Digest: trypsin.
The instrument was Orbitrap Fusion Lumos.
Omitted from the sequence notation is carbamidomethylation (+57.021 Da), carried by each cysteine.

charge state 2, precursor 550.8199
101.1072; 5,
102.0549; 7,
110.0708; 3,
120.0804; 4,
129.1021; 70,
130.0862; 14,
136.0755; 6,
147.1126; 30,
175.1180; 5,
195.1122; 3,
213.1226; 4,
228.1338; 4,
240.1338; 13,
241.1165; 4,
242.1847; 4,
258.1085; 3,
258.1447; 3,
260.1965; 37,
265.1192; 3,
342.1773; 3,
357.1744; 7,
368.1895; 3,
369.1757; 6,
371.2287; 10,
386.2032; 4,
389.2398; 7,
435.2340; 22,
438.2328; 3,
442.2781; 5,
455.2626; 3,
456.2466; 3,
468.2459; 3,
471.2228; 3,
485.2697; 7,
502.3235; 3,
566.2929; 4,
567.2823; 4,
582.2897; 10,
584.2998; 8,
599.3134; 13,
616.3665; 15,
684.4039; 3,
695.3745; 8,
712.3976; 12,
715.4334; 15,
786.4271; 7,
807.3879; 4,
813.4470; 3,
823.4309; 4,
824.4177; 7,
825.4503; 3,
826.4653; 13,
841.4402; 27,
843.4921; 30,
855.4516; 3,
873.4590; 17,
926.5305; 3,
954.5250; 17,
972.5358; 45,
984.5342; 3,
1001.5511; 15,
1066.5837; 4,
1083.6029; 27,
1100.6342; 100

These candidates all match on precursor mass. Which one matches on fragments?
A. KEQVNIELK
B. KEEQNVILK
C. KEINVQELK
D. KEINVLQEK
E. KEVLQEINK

Final answer: A, KEQVNIELK. How many b and y ions does each candidate match? 15 for A, 7 for B, 12 for C, 8 for D and 5 for E.

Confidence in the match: confident, 99%
Fragment assignments: 101.1072 is a1, 102.0549 is immonium E, 129.1021 is y1-H2O, 130.0862 is y1-NH3, 147.1126 is y1, 228.1338 is int. QV, 240.1338 is b2-H2O, 241.1165 is b2-NH3, 242.1847 is y2-H2O, 258.1085 is int. EQ, 258.1447 is b2, 260.1965 is y2, 342.1773 is int. QVN, 357.1744 is int. EQV, 368.1895 is b3-H2O, 369.1757 is b3-NH3, 371.2287 is y3-H2O, 386.2032 is b3, 389.2398 is y3, 455.2626 is int. QVNI, 456.2466 is int. VNIE, 468.2459 is b4-NH3, 471.2228 is int. EQVN, 485.2697 is b4, 502.3235 is y4, 582.2897 is b5-NH3, 599.3134 is b5, 616.3665 is y5, 684.4039 is a6, 695.3745 is b6-NH3, 712.3976 is b6, 715.4334 is y6, 813.4470 is a7, 823.4309 is b7-H2O, 824.4177 is b7-NH3, 826.4653 is y7-NH3, 841.4402 is b7, 843.4921 is y7, 926.5305 is a8, 954.5250 is b8, 972.5358 is y8, 1100.6342 is precursor